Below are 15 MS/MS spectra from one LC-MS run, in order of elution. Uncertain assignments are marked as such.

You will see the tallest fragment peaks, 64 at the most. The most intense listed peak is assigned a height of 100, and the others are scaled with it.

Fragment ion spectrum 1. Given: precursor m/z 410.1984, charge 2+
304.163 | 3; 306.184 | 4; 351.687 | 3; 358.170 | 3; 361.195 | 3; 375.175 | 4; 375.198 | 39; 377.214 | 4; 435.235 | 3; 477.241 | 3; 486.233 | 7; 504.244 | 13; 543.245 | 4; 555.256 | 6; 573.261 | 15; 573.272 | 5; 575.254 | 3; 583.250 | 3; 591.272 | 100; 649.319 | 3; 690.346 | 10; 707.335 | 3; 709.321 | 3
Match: EVSEAER, probability 98%
Modifications: none
Calculated mass: 818.3770 Da
Explained intensity: 78%
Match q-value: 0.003
Interpreted peaks: 304.163 (y2), 358.170 (y3-17), 375.198 (y3), 486.233 (y4-18), 504.244 (y4), 573.261 (y5-18), 591.272 (y5), 690.346 (y6)

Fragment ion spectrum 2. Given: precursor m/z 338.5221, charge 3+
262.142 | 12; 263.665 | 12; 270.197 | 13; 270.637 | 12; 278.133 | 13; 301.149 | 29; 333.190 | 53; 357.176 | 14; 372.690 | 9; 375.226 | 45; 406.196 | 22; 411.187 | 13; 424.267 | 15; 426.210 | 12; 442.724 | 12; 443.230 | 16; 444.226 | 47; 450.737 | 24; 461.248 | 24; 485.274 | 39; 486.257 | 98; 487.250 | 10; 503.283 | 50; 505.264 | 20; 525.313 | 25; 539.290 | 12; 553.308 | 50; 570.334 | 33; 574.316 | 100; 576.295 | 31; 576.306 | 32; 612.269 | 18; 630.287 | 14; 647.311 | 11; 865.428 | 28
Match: not identified

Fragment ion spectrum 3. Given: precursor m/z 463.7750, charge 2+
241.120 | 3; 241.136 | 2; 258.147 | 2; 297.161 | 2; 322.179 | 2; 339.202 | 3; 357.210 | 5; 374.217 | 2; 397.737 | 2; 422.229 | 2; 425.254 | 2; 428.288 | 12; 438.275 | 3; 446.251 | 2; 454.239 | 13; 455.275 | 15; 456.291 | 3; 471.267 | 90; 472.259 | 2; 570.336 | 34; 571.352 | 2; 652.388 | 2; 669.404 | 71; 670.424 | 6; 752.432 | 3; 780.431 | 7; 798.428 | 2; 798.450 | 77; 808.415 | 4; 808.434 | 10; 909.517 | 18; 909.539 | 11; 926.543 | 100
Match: KEVVPQAR, probability 98%
Modifications: none
Calculated mass: 925.5345 Da
Explained intensity: 81%
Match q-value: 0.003
Interpreted peaks: 241.120 (b2-17), 258.147 (b2), 339.202 (b3-18), 357.210 (b3), 374.217 (y3), 438.275 (b4-18), 454.239 (y4-17), 471.267 (y4), 570.336 (y5), 652.388 (y6-17), 669.404 (y6), 752.432 (b7), 780.431 (y7-18), 798.450 (y7), 926.543 (precursor)

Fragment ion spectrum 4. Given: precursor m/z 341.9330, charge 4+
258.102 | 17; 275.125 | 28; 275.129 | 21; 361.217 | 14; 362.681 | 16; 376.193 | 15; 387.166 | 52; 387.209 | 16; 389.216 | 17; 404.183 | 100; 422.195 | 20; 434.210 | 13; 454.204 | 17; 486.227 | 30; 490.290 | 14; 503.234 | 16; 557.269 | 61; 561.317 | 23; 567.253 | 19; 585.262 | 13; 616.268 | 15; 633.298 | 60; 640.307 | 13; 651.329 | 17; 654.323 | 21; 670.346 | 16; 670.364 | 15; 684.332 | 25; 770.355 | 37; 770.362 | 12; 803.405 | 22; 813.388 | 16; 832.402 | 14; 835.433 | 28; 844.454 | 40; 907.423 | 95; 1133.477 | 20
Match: HHFVDRDPTLK, probability 45%
Interpreted peaks: 275.125 (b2), 387.166 (internal DRD), 404.183 (b3-18), 422.195 (b3), 454.204 (b7^2+), 844.454 (y7), 907.423 (b7)

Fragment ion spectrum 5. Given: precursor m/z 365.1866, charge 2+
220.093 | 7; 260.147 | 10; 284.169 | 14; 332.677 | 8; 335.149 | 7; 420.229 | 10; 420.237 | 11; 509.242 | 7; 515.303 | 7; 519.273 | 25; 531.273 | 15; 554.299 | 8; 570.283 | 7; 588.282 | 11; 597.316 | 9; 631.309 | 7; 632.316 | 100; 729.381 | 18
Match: none found

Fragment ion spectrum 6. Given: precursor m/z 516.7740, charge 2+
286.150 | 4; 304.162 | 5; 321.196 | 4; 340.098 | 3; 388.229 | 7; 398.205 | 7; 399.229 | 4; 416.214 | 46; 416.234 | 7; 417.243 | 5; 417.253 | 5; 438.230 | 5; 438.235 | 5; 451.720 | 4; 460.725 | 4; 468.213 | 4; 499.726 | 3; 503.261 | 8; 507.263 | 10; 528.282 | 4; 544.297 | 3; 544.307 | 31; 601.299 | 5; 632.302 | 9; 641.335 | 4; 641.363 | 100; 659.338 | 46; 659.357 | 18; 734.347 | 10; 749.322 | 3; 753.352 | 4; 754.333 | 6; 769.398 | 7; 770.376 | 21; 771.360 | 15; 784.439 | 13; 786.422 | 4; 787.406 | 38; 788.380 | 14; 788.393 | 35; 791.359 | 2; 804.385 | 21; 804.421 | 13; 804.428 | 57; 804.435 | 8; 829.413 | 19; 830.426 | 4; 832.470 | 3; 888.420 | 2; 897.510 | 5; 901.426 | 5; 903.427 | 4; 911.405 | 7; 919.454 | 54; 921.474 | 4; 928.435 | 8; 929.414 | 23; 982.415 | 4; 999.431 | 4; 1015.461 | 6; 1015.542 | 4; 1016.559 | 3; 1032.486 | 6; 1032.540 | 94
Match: IDYPKPDGK, probability 95%
Modifications: none
Calculated mass: 1031.5288 Da
Explained intensity: 52%
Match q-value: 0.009
Interpreted peaks: 398.205 (y4-18), 416.214 (y4), 438.235 (internal PKPD), 451.720 (y8-17^2+), 544.307 (y5), 641.363 (y6), 786.422 (y7-18), 787.406 (y7-17), 804.428 (y7), 829.413 (b7), 919.454 (y8), 1032.540 (precursor)

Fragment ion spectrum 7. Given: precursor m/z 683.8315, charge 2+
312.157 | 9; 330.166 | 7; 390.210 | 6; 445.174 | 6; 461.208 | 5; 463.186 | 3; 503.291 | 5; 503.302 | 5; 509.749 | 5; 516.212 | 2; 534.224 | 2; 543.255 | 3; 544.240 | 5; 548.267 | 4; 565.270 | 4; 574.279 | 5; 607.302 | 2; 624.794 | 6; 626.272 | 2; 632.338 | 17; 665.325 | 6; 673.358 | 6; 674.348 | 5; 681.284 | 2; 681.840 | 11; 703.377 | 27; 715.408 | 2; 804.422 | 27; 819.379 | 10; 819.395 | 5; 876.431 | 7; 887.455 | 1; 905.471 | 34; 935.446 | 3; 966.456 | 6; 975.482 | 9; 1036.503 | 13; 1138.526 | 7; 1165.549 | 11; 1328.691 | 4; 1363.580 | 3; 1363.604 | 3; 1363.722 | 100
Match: unidentified
Seems to contain ions of: VTEMTTAELQSR, 2+, precursor 683.34. Ions: 330.166 (b3), 390.210 (y3), 461.208 (b4), 503.291 (y4), 632.338 (y5), 703.377 (y6), 804.422 (y7), 905.471 (y8), 1036.503 (y9), 1165.549 (y10)

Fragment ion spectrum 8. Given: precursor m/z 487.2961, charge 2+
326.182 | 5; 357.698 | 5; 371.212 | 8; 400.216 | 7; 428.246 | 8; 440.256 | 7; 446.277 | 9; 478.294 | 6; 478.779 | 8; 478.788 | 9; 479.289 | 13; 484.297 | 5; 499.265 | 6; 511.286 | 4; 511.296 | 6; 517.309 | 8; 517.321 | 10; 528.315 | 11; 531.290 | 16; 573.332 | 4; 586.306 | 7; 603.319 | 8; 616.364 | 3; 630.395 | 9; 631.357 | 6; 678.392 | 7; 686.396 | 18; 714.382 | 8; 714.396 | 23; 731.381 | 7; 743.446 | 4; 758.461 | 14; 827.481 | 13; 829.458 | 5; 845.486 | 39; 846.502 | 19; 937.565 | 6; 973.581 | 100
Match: KSQIAWIK, probability 99%
Modifications: none
Calculated mass: 972.5757 Da
Explained intensity: 65%
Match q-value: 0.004
Interpreted peaks: 326.182 (b3-18), 357.698 (b6^2+), 371.212 (y6-17^2+), 440.256 (b4-17), 446.277 (y3), 478.294 (precursor-18^2+), 478.779 (precursor-17^2+), 499.265 (internal QIAW), 511.286 (b5-17), 517.309 (y4), 528.315 (b5), 630.395 (y5), 686.396 (a6), 714.396 (b6), 758.461 (y6), 827.481 (b7), 845.486 (y7), 973.581 (precursor)

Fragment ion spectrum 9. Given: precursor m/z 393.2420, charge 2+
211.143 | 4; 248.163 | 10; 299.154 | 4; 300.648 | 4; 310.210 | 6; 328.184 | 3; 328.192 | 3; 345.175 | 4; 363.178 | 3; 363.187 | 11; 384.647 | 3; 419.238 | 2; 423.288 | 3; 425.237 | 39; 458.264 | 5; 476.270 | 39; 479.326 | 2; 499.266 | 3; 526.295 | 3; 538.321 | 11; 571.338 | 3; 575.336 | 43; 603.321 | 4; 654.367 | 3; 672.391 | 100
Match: LPVLDTK, probability 95%
Modifications: none
Calculated mass: 784.4695 Da
Explained intensity: 87%
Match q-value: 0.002
Interpreted peaks: 211.143 (b2), 248.163 (y2), 310.210 (b3), 328.184 (y6-17^2+), 345.175 (y3-18), 363.187 (y3), 425.237 (internal PVLD), 458.264 (y4-18), 476.270 (y4), 538.321 (b5), 575.336 (y5), 672.391 (y6)

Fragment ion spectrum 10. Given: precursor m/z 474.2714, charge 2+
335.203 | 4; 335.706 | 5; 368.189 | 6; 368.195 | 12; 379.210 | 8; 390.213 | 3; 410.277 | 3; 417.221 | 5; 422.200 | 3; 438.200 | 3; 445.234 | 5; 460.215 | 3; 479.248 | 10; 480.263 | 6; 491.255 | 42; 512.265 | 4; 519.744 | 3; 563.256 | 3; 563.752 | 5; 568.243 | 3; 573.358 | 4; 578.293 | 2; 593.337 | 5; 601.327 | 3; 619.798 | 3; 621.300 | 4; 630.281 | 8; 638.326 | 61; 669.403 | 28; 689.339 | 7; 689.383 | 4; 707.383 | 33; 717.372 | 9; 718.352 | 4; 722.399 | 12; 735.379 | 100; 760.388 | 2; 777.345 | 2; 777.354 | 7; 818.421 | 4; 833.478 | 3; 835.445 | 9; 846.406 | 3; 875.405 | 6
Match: VLPFTQSR, probability 85%
Modifications: none
Calculated mass: 946.5236 Da
Explained intensity: 51%
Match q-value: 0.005
Interpreted peaks: 368.195 (y6^2+), 390.213 (y3), 491.255 (y4), 621.300 (y5-17), 638.326 (y5), 717.372 (y6-18), 718.352 (y6-17), 735.379 (y6)

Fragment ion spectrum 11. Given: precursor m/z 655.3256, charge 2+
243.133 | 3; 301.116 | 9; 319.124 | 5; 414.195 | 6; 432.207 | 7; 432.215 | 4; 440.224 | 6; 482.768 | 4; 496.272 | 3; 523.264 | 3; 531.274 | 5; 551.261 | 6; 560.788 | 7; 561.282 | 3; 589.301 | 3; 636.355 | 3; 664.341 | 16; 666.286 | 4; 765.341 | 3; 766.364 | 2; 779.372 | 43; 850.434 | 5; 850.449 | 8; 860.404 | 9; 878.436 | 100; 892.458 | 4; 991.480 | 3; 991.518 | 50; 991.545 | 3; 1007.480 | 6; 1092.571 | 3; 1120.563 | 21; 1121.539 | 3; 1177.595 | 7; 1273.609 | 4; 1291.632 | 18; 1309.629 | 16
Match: no confident match

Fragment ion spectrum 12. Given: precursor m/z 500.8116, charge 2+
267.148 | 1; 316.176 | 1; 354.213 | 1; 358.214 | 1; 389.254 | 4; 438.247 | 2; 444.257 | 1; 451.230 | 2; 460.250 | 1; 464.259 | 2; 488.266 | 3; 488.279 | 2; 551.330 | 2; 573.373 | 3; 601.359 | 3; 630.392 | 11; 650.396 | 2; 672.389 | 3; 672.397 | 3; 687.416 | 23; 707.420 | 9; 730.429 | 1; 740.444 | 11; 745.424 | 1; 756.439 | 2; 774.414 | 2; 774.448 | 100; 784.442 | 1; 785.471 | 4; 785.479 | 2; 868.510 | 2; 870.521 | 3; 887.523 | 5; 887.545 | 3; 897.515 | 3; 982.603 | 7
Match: LLSGGALTLR, probability 98%
Modifications: none
Calculated mass: 999.6077 Da
Explained intensity: 66%
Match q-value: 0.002
Interpreted peaks: 389.254 (y3), 573.373 (y5), 630.392 (y6), 687.416 (y7), 756.439 (y8-18), 774.448 (y8), 887.523 (y9)

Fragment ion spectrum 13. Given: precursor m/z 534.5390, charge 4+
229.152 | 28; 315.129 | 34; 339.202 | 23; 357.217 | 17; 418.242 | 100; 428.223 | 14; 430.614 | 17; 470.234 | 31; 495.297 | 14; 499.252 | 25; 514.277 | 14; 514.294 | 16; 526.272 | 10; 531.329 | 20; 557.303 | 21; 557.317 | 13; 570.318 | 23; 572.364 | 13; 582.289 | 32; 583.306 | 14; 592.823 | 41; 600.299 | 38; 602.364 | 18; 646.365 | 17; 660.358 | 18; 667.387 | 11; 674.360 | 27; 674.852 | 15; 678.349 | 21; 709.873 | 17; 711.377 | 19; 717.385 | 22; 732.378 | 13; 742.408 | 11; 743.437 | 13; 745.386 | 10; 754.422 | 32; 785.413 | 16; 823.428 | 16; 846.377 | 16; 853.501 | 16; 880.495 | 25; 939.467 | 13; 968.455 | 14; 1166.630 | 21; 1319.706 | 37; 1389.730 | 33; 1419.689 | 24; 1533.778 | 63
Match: MAKLKPDEISAYADALGVSR, probability 90%
Modifications: none
Calculated mass: 2134.1092 Da
Explained intensity: 36%
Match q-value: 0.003
Interpreted peaks: 357.217 (internal LGVS), 418.242 (y4), 514.294 (y5-17), 531.329 (y5), 557.303 (b10^2+), 572.364 (b5), 592.823 (b11^2+), 602.364 (y6), 674.360 (b12^2+), 709.873 (b13^2+), 717.385 (y7), 1166.630 (b11-18), 1533.778 (b14)

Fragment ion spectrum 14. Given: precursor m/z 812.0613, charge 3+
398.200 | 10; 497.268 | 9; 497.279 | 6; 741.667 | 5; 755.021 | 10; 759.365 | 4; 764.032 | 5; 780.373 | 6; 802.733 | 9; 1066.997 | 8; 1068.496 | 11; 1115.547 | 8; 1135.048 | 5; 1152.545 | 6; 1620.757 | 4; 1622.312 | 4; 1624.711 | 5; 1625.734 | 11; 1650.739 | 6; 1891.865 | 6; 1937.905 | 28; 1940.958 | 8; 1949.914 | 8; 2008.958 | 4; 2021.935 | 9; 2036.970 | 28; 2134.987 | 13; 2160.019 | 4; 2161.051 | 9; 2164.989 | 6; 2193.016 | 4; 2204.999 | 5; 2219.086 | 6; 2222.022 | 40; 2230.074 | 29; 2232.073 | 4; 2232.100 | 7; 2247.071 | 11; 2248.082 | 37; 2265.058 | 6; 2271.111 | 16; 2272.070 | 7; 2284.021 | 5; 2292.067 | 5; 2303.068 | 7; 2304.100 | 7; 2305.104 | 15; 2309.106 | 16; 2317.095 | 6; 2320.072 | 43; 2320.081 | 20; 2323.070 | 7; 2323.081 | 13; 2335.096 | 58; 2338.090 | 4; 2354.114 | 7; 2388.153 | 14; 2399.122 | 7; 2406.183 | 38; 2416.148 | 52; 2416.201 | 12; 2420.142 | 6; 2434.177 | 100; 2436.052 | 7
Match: unidentified

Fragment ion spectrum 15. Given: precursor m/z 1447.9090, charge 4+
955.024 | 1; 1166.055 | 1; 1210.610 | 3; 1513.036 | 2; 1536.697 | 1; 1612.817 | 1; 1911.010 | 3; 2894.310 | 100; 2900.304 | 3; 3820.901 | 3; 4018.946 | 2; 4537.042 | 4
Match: no peptide assigned

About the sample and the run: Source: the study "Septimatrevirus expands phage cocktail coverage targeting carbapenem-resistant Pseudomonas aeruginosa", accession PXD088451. Digestion was done with trypsin. The mass spectrometer was timsTOF HT.